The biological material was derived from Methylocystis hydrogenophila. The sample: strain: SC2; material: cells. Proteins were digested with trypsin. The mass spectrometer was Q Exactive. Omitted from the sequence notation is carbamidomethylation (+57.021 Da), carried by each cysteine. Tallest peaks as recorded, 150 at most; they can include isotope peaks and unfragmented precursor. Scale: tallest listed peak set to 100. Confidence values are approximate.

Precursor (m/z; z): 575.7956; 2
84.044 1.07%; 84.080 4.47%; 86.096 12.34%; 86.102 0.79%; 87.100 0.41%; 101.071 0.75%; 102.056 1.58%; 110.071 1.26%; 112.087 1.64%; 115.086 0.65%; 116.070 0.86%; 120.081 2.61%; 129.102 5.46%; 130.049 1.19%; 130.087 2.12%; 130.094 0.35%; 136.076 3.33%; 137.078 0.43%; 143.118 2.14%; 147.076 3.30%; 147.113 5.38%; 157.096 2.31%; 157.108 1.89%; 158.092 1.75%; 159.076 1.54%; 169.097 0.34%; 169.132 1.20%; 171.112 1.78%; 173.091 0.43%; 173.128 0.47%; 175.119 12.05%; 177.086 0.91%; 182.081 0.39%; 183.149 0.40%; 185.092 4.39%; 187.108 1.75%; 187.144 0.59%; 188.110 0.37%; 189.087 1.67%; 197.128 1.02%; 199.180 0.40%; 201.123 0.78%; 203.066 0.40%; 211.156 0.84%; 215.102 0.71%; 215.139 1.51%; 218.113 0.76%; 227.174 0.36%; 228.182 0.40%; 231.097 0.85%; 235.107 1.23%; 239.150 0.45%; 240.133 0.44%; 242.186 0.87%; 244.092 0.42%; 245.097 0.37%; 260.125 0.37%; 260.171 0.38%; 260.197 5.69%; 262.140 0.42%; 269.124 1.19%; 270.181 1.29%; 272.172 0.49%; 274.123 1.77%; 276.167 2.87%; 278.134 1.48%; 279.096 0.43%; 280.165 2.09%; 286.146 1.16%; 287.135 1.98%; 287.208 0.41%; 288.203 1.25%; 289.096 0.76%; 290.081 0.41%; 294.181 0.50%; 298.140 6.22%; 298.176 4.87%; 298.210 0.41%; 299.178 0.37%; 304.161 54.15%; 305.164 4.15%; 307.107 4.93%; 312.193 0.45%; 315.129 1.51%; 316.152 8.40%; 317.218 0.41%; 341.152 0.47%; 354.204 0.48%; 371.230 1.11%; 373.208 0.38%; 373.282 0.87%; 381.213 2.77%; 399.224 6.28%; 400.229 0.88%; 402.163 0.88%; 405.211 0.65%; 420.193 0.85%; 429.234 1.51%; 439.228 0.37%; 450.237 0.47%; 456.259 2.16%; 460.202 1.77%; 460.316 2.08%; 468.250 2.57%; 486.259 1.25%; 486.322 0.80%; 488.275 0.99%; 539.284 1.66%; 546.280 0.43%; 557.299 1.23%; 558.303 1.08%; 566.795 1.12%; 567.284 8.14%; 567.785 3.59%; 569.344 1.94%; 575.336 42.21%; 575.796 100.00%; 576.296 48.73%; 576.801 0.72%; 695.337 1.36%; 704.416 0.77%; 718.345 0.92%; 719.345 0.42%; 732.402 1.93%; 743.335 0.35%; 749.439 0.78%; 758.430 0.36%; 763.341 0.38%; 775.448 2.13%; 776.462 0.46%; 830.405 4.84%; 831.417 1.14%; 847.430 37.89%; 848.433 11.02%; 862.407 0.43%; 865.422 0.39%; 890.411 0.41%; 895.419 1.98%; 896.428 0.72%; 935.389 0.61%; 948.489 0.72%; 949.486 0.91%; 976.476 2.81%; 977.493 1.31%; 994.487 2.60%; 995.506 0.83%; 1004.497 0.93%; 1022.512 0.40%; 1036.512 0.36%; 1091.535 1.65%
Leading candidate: RVAEIYDER
Certainty: 99%
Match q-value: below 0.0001 | Residues whose order the peaks leave open: A3-E4
Matched peaks:
575.796 precursor^2+
304.161 y2
576.296 precursor^2+ isotope
847.430 b7
86.096 Imm-L/I
175.119 y1
848.433 b7 isotope
567.284 precursor-NH3^2+
830.405 b7-NH3
305.164 y2 isotope
567.785 precursor-NH3^2+ isotope
136.076 Imm-Y
276.167 b5-H2O^2+
976.476 b8
994.487 y8
456.259 b4
143.118 internal-VA-CO
287.135 y2-NH3
895.419 y7
569.344 b5
732.402 b6
157.108 y1-H2O
171.112 internal-VA
158.092 y1-NH3
112.087 Imm-R-NH3
102.056 Imm-E
695.337 y5
566.795 precursor-H2O^2+
84.044 Imm-E-H2O
402.163 y3-NH3
576.801 precursor^2+ 2nd isotope
896.428 y7 isotope
239.150 b2-NH3
137.078 Imm-Y isotope
279.096 internal-YD
87.100 Imm-L/I isotope
228.182 a2
439.228 b4-NH3